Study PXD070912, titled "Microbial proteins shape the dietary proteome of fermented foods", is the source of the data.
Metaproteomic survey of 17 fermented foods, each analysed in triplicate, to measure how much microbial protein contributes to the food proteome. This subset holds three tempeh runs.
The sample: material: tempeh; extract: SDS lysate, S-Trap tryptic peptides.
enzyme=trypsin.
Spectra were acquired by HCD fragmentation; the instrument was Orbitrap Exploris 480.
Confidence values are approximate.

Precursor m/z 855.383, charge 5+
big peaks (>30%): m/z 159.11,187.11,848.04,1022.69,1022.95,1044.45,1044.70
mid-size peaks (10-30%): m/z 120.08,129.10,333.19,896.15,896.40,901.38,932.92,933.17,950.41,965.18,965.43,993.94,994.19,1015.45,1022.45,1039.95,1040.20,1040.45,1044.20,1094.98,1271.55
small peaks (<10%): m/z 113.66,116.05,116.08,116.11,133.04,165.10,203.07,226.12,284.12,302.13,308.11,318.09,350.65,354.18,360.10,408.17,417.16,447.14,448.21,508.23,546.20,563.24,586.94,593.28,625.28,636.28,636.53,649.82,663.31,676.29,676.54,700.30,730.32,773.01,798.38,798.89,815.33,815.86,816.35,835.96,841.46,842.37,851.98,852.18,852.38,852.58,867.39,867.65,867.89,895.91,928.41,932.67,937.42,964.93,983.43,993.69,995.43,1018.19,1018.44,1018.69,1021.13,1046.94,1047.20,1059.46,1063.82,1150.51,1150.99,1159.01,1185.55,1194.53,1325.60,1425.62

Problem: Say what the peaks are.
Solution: 333.19: y3, 448.21: y4, 563.24: y5, 700.30: y6, 350.65: y6++, 815.33: y7, 408.17: y7++, 928.41: y8, 1015.45: y9, 508.23: y9++, 1185.55: y11, 593.28: y11++, 649.82: y12++, 815.86: y15++, 586.94: y16+++, 937.42: y17++, 625.28: y17+++, 1059.46: y19++, 1094.98: y20++, 730.32: y20+++, 1159.01: y21++, 773.01: y21+++, 1271.55: y23++, 848.04: y23+++, 901.38: y24+++, 950.41: y25+++, 983.43: y26+++, 1021.13: y27+++, 1063.82: y28+++, 187.11: b2, 302.13: b3, 417.16: b4, 546.20: b5, 1325.60: b11, 663.31: b11++, 284.12: b3-H2O, 159.11: a2, 851.98: p-NH3^5, 318.09: internal SDD, 354.18: internal PQQ, 360.10: internal DDE, 447.14: internal SDDE, 120.08: F immonium, 133.04: C(cam) immonium, 852.18: p-NH3^5 13C, 852.38: p-NH3^5 13C2, 852.58: p-NH3^5 13C3

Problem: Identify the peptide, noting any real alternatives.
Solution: VSDDEFNNYKLVFC(cam)PQQAEDDKC(cam)GDIGISIDHDDGTR
Confidence: high
Competing matches: n/a

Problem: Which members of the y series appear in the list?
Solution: y3, y4, y5, y6, y7, y8, y9, y11, y12, y15, y16, y17, y19, y20, y21, y23, y24, y25, y26, y27 and y28.